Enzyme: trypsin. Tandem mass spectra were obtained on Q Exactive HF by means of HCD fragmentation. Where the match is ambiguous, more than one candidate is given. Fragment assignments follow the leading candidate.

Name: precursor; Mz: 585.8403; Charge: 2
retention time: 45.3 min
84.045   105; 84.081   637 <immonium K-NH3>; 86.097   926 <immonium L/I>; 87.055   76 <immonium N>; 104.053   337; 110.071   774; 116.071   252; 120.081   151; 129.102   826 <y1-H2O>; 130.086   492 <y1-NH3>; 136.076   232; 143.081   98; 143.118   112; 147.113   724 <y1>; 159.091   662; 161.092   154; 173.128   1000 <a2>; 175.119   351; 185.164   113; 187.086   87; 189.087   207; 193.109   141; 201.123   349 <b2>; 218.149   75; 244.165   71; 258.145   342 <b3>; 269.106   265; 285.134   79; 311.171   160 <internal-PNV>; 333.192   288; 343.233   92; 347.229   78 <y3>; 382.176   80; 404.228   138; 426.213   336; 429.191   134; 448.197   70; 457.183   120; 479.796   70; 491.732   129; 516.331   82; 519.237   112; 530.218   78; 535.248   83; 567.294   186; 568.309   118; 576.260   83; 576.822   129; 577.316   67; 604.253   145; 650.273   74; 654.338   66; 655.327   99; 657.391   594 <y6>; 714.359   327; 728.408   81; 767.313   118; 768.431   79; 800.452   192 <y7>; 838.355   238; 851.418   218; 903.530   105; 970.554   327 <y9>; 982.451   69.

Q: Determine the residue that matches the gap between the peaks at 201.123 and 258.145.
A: The residue matching the gap of 57.022 is glycine (G), residue mass 57.021.

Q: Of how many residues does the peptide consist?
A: A total of 11 residues.

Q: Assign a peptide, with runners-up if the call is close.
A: SLGLE[Methyl]PNVVTK (probable, 90%)